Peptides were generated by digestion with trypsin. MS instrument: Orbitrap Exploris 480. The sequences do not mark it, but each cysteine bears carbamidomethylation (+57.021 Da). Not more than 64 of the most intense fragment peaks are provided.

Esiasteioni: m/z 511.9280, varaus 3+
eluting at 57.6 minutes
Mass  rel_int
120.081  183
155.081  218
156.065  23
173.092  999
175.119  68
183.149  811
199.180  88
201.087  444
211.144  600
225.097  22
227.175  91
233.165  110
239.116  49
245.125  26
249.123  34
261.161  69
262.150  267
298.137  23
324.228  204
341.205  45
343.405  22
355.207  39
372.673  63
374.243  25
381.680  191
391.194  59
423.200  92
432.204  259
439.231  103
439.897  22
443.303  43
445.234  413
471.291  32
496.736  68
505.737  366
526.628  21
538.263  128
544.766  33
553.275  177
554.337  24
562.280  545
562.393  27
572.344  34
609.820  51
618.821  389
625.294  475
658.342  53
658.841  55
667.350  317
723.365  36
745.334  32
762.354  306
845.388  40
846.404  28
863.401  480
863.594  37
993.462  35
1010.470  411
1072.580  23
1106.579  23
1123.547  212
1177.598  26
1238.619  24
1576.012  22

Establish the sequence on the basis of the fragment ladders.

Charge 3+ and m/z 511.9280 put the neutral mass of the precursor at 1532.762 Da.

For the y series, read from the C-terminus and start from water plus a proton (19.018):
y1 175.119: +156.101 = R
y2 262.150: +87.031 = S
y3 391.194: +129.044 = E
y4 538.263: +147.069 = F
y5 625.294: +87.031 = S
y6 762.354: +137.060 = H
y7 863.401: +101.047 = T
y8 1010.470: +147.069 = F
y9 1123.547: +113.077 = L/I
Beyond the last y ion, up to the whole peptide (MH+): 410.22 = residues left unassigned

b series, read from the N-terminus, starting from a proton (1.007):
b2 201.087: +200.080 = a mass that would fit A + E
b3 298.137: +97.050 = P

The complement of y 1123.547 lies 113.09 from b 298.137: L/I

The steps fix [200.080]PLLFTHSFESR, where a mass stands for residues that they leave open. Mass does not tell L from I, so L stands for either.

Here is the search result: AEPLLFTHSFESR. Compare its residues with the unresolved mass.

The gap of 200.080 is AE, calculated 200.080.
The whole peptide comes to 1532.762 Da, against 1532.762 measured.

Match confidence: 0.99
Fragment matches: 120.08 (F immonium) | 173.09 (a2) | 175.12 (y1) | 183.15 (int PL-CO) | 199.18 (int LL-CO) | 201.09 (b2) | 211.14 (int PL) | 225.10 (int HS) | 227.18 (int LL) | 233.17 (int LF-CO) | 239.12 (int TH) | 245.13 (y2-NH3) | 249.12 (int FT) | 261.16 (int LF) | 262.15 (y2) | 298.14 (b3) | 324.23 (int PLL) | 372.67 (y6-H2O++) | 374.24 (int LLF) | 381.68 (y6++) | 391.19 (y3) | 423.20 (y7-H2O++) | 432.20 (y7++) | 445.23 (y11+++) | 496.74 (y8-H2O++) | 505.74 (y8++) | 538.26 (y4) | 553.28 (y9-H2O++) | 562.28 (y9++) | 572.34 (int PLLFT) | 609.82 (y10-H2O++) | 618.82 (y10++) | 625.29 (y5) | 658.34 (y11-H2O++) | 658.84 (y11-NH3++) | 667.35 (y11++) | 745.33 (y6-NH3) | 762.35 (y6) | 845.39 (y7-H2O) | 863.40 (y7) | 1010.47 (y8) | 1123.55 (y9)